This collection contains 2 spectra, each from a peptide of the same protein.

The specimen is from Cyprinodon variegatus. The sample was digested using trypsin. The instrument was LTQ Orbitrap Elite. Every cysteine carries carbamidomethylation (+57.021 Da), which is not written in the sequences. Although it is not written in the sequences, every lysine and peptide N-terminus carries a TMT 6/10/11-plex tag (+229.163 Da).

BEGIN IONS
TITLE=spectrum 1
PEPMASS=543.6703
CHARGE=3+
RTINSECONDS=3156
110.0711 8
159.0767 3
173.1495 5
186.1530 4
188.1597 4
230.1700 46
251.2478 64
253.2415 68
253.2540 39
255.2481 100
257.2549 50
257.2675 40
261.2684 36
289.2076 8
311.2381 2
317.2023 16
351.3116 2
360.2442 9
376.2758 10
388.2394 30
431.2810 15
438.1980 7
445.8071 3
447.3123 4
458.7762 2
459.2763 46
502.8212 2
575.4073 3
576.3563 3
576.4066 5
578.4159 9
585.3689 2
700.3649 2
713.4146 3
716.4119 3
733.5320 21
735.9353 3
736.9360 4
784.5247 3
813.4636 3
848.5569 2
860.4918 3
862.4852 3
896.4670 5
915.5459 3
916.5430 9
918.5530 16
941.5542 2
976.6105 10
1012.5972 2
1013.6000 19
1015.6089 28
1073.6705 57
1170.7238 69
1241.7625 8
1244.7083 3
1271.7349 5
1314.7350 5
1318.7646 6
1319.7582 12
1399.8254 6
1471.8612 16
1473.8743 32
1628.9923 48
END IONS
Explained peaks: 376.2758 y1 +K, 733.5320 y2 +K, 848.5569 y3 +D, 976.6105 y5 +GA, 1073.6705 y6 +P, 1170.7238 y7 +P, 1241.7625 y8 +A, 317.2023 b1 +S, 388.2394 b2 +A, 459.2763 b3 +A, 896.4670 b8, 289.2076 a1, 360.2442 a2, 431.2810 a3, 1628.9923 prec, 438.1980 internal PPGAD, 230.1700 cleaved tag
Assignment: SAAPPGADKK
Estimated probability: 99%

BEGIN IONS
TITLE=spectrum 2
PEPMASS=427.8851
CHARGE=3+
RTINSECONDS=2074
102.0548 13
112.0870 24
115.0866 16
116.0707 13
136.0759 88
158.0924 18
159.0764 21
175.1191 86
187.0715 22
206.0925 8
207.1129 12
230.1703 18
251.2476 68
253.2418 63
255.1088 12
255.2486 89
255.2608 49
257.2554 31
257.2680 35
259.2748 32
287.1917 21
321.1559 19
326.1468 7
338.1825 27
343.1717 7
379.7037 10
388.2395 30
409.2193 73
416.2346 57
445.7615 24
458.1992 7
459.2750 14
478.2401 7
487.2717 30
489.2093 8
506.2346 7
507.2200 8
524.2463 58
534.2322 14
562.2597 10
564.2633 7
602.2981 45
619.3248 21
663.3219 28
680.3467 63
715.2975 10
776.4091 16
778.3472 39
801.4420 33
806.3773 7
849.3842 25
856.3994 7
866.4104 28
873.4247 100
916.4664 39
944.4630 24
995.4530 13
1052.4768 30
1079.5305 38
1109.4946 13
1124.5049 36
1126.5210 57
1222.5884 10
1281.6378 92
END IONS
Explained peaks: 175.1191 y1 +R, 338.1825 y2 +Y, 409.2193 y3 +A, 524.2463 y4 +D, 680.3467 y5 +R, 866.4104 y7 +AD, 995.4530 y8 +E, 287.1917 b1 +G, 416.2346 b2 +E, 487.2717 b3 +A, 602.2981 b4 +D, 379.7037 b5^2 +R, 873.4247 b6 +D, 944.4630 b7 +A, 158.0924 y1-17, 321.1559 y2-17, 506.2346 y4-18, 507.2200 y4-17, 663.3219 y5-17, 778.3472 y6-17, 849.3842 y7-17, 856.3994 b6-17, 388.2395 a2, 459.2750 a3, 916.4664 a7, 1281.6378 prec, 159.0764 internal AD-28, 187.0715 internal AD, 343.1717 internal ADR, 458.1992 internal ADRD, 102.0548 immonium E, 112.0870 immonium R-17, 136.0759 immonium Y, 230.1703 cleaved tag
Assignment: GEADRDAYR
Estimated probability: 99%

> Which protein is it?
Ribosomal protein S10 (A0A3Q2FWB5).

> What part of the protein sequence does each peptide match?
GEADRDAYR (121-129), SAAPPGADKK (131-140).

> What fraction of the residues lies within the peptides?
11% coverage, from 19 of 166 residues.